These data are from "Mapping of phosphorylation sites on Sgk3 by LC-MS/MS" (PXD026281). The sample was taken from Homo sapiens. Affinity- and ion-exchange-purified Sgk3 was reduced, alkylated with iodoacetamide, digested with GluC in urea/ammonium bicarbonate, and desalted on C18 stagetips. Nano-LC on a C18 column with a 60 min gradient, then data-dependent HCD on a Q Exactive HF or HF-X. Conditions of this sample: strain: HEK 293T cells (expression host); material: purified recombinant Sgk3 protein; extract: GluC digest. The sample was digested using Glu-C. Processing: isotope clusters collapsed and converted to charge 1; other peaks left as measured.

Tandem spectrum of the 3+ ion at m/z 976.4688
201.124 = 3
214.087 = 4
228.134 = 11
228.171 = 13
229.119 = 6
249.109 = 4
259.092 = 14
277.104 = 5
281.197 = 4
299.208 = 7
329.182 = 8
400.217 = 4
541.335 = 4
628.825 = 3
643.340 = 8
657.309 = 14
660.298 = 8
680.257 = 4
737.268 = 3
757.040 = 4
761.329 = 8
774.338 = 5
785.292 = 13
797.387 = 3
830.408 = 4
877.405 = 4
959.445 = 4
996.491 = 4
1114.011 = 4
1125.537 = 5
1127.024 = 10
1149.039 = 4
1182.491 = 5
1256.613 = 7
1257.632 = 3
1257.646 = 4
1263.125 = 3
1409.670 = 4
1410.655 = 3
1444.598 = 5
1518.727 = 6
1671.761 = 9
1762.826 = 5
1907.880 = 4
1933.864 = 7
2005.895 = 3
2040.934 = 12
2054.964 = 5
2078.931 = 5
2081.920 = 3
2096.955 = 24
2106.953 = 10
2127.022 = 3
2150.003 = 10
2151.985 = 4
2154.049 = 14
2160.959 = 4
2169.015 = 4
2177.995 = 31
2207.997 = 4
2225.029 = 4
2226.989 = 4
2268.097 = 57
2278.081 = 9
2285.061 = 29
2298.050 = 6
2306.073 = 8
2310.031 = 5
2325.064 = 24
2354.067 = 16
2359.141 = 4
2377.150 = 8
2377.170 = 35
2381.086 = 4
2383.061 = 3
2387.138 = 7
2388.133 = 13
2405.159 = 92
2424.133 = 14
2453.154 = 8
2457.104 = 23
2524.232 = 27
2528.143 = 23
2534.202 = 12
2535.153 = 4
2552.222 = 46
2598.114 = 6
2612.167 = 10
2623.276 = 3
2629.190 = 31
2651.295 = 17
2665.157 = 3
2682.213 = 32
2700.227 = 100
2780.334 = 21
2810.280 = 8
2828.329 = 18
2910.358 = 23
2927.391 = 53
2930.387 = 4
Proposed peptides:
1. VKATAGDTHLGGE[Carbamidomethyl]DFDNRLVNHFVEE | 0.30
2. VKATAGDTHLGGED[Carbamidomethyl]FDNRLVNHFVEE | 0.25
3. VKATAGDTH[Carbamidomethyl]LGGEDFDNRLVNHFVEE | 0.15
4. none of these | 0.30
Positional isomers that this scan does not fully resolve.
Neutral mass: 2926.385 Da
Marked peaks, taking the likeliest candidate: y2 = 277.104 | y5 = 660.298 | y6 = 774.338 | y10^2+ = 628.825 | y12 = 1518.727 | y16 = 1933.864 | y19 = 2285.061 | y21 = 2457.104 | y22 = 2528.143 | y23 = 2629.190 | y24 = 2700.227 | y25 = 2828.329 | b2 = 228.171 | b3 = 299.208 | b7 = 643.340 | b14 = 1409.670 | b16 = 1671.761 | b20 = 2154.049 | b21 = 2268.097 | b22 = 2405.159 | b23 = 2552.222 | b24 = 2651.295 | b25 = 2780.334 | y2-H2O = 259.092 | y20-NH3 = 2383.061 | y23-NH3 = 2612.167 | y24-H2O = 2682.213 | b3-H2O = 281.197 | b22-H2O = 2387.138 | b22-NH3 = 2388.133 | b23-H2O = 2534.202 | a22 = 2377.170 | a23 = 2524.232 | precursor = 2927.391 | int VE-CO = 201.124 | int LGG = 228.134 | int VE = 229.119